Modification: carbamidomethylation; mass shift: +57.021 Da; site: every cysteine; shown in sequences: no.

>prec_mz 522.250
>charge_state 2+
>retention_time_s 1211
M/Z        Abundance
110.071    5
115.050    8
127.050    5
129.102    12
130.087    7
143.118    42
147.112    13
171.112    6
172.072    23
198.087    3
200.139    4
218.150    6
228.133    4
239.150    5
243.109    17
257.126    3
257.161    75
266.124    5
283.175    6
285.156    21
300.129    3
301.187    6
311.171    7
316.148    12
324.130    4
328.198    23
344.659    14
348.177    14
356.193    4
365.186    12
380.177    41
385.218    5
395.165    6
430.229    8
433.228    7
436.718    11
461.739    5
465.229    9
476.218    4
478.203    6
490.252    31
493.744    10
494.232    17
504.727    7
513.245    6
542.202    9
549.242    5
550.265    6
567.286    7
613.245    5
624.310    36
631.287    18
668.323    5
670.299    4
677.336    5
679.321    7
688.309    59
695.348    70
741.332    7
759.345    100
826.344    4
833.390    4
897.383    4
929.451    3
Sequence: GGGIAGHEM(+15.99)AK
Estimated probability: 0.99
Modifications: oxidation on M9
Molecular formula: C42H70N14O15S
Calculated mass: 1042.4866 Da
Explained intensity: 89%
Bond coverage: 10 of 10
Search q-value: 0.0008
Taxon: Ramazzottius varieornatus
Observed mass: 1042.485 Da
Termini: one end was not made by the enzyme
Ions assigned:
110.071: imm H
115.050: b2
129.102: y1-18
130.087: y1-17
143.118: int. GI-28
147.112: y1
171.112: int. GI
172.072: b3
200.139: y2-18
218.150: y2
228.133: int. GGI
257.161: a4
266.124: int. AGH
285.156: b4
301.187: y3-64
316.148: y5^2
324.130: int. GHE
328.198: a5
344.659: y6^2
348.177: y7-64^2
356.193: b5
365.186: y3
380.177: y7^2
395.165: int. AGHE
430.229: y4-64
433.228: y9-64^2
436.718: y8^2
461.739: y10-64^2
465.229: y9^2
476.218: y4-18
490.252: prec-64^2
493.744: y10^2
494.232: y4
513.245: prec-18^2
567.286: y5-64
624.310: y6-64
631.287: y5
670.299: y6-18
679.321: b8
688.309: y6
695.348: y7-64
741.332: y7-18
759.345: y7
826.344: b9
833.390: b10-64
897.383: b10
929.451: y9

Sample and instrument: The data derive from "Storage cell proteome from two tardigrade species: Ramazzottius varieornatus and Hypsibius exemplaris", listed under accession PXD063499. The study covers Ramazzottius varieornatus and Hypsibius exemplaris. Recorded for this sample: material: storage cells; treatment: starved 48 h. Peptides were generated by digestion with trypsin. Spectra were recorded on Orbitrap Exploris 480 using HCD fragmentation.